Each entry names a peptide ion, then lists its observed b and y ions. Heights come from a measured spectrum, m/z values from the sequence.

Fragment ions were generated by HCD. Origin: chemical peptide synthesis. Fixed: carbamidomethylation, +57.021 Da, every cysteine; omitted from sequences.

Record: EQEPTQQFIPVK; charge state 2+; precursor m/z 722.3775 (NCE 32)
(343.234,10000) y3;(1057.604,4741) y9
(258.108,2255) b2;(147.113,2195) y1
(529.306,1696) y9^2;(1186.647,1225) y10
(456.318,1105) y4;(713.310,829) b6
(960.551,782) y8;(387.151,739) b3
(603.386,702) y5;(731.445,684) y6
(859.504,660) y7;(246.181,593) y2
(988.437,174) b8;(841.369,126) b7
(1101.521,98) b9

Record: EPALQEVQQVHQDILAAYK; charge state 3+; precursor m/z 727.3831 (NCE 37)
(310.176,10000) y2;(147.113,7612) y1
(1058.563,6123) y9;(381.213,5171) y3
(452.250,5098) y4;(921.504,2930) y8
(565.334,2354) y5;(529.785,2039) y9^2
(793.445,1909) y7;(1157.631,1687) y10
(821.433,1575) y14^2;(756.912,1440) y13^2
(539.282,1105) b5;(298.140,1017) b3
(227.103,984) b2;(579.319,977) y10^2
(1285.690,817) y11;(977.523,721) y17^2
(707.378,695) y12^2;(694.352,582) b12^2
(668.325,507) b6;(885.463,487) y15^2
(643.349,484) y11^2;(1413.749,483) y12
(1023.511,348) b9;(1017.518,347) b18^2
(767.393,298) b7;(895.452,287) b8
(630.323,240) b11^2

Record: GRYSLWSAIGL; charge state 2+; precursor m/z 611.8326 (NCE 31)
(921.458,10000) b8;(189.123,2312) y2
(1034.542,1964) b9;(850.421,1536) b7
(1091.563,1365) b10;(763.389,1240) b6
(132.102,1168) y1;(577.309,795) b5
(302.207,618) y3;(461.233,338) b8^2

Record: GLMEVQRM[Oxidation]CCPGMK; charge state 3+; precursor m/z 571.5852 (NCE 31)
(771.821,10000) y12^2;(706.301,6890) y11^2
(641.780,5254) y10^2;(171.113,2688) b2
(432.228,2373) y4;(147.113,2133) y1
(592.246,1915) y9^2;(592.258,1915) y5
(528.216,687) y8^2;(278.153,591) y2
(431.196,271) b4;(302.153,259) b3

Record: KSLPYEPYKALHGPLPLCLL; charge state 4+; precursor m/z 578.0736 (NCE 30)
(565.647,10000) b15^3;(132.102,7637) y1
(635.693,6465) b17^3;(953.035,6357) b17^2
(847.967,6333) b15^2;(597.998,4233) b16^3
(245.186,3943) y2;(689.036,2041) b18^3
(1033.051,1704) b18^2;(718.377,1653) b6
(589.334,1046) b5;(742.898,999) b13^2
(329.218,908) b3;(714.388,892) b12^2
(359.692,461) b6^2;(408.219,352) b7^2
(527.952,311) b14^3;(615.353,286) y5
(216.134,275) b2;(405.217,264) y3
(574.320,260) y15^3;(495.601,258) b13^3

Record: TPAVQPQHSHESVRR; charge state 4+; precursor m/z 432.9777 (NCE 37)
(616.816,10000) y10^2;(504.260,3914) y8^2
(435.731,3037) y7^2;(175.119,2935) y1
(568.289,1296) y9^2;(392.215,1054) y6^2
(259.164,983) y4^2;(411.546,978) y10^3
(680.845,927) y11^2;(765.898,682) y13^2
(199.108,672) b2;(336.509,523) y8^3
(517.320,512) y4;(270.145,500) b3
(730.379,449) y12^2;(870.454,375) y7
(646.363,340) y5;(783.422,322) y6
(497.272,177) b5;(323.685,156) y5^2
(1007.513,143) y8